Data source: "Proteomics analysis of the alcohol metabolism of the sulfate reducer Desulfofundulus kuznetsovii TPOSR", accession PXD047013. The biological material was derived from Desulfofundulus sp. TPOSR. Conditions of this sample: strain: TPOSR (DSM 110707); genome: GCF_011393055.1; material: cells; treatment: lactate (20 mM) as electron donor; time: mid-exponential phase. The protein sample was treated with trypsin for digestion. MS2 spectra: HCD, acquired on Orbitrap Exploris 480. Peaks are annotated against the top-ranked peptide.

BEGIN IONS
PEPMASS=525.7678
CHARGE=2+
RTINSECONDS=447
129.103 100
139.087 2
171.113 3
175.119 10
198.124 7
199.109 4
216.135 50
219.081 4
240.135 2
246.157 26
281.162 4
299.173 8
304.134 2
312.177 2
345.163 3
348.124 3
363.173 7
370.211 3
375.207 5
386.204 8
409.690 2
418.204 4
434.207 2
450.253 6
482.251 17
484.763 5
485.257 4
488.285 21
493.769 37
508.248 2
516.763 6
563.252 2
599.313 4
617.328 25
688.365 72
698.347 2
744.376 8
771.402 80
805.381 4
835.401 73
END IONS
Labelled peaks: y1 +R (175.119), y2 +A (246.157), y4 +IE (488.285), y5 +E (617.328), y6 +A (688.365), y7 +M(ox) (835.401), y7²⁺ (418.204), y8²⁺ +K (482.251), b2 +SK (216.135), b3 +M(ox) (363.173), b4 +A (434.207), b5 +E (563.252), b7 +IE (805.381), y5-H2O (599.313), y7-CH4SO (771.402), y7-CH4SO²⁺ (386.204), y7-NH3²⁺ (409.690), y8-CH4SO²⁺ (450.253), b2-H2O (198.124), b2-NH3 (199.109), b3-CH4SO (299.173), b3-H2O (345.163), b4-CH4SO (370.211), precursor-CH4SO²⁺ (493.769), precursor-H2O²⁺ (516.763), int. M(ox)A (219.081), int. M(ox)AE (348.124)
Possible sequences:
  SKM(ox)AEIEAR - secure
Elemental formula: C42H75N13O16S
Explained intensity: 77%
Backbone bonds with an ion: 7 of 8
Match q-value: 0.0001
Protein match: Uncharacterized protein (SAMN02745219_02862, A0A1M6KF00)
Precursor neutral mass: 1049.521 Da